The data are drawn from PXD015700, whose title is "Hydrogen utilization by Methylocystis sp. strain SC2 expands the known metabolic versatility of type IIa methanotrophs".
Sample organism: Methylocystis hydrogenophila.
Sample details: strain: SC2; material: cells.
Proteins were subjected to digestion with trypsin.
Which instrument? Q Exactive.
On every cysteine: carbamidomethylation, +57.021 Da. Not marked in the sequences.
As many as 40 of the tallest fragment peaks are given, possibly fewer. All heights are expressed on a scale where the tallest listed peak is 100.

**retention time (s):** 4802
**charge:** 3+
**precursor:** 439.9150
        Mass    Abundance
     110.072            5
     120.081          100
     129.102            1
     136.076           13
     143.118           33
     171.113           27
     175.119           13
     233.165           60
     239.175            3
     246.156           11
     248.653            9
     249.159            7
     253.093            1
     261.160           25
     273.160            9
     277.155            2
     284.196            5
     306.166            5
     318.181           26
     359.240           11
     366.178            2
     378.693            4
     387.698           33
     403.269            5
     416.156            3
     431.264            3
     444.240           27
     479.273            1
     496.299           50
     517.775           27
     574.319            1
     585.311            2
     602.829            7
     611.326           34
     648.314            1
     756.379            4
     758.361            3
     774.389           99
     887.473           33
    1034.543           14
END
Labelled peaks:
- 110.072: immonium H
- 120.081: immonium F
- 136.076: immonium Y
- 143.118: a(2)
- 171.113: b(2)
- 175.119: y(1)
- 233.165: internal-LF-CO
- 246.156: y(2)
- 248.653: y(4)^2+
- 249.159: internal-IY-CO
- 253.093: internal-DH
- 261.160: internal-LF
- 277.155: internal-IY
- 284.196: b(3)
- 306.166: y(5)^2+
- 318.181: internal-GLF
- 359.240: y(3)
- 366.178: internal-DHL
- 378.693: y(6)-H2O^2+
- 387.698: y(6)^2+
- 403.269: a(4)
- 416.156: internal-YDH
- 431.264: b(4)
- 444.240: y(7)^2+
- 479.273: y(4)-NH3
- 496.299: y(4)
- 517.775: y(8)^2+
- 574.319: y(9)^2+
- 602.829: y(10)^2+
- 611.326: y(5)
- 756.379: y(6)-H2O
- 774.389: y(6)
- 887.473: y(7)
- 1034.543: y(8)
Peptide: LGLFIYDHLAR, probable, 90%; alternatively LGLFLYDHLAR, unlikely, 5%
Leucine and isoleucine cannot be told apart here.
Chemical formula: C63H96N16O15 | Monoisotopic mass: 1316.7241 Da | Matched intensity: 97% | Bond coverage: 10 of 10 | Measured neutral mass: 1316.723 Da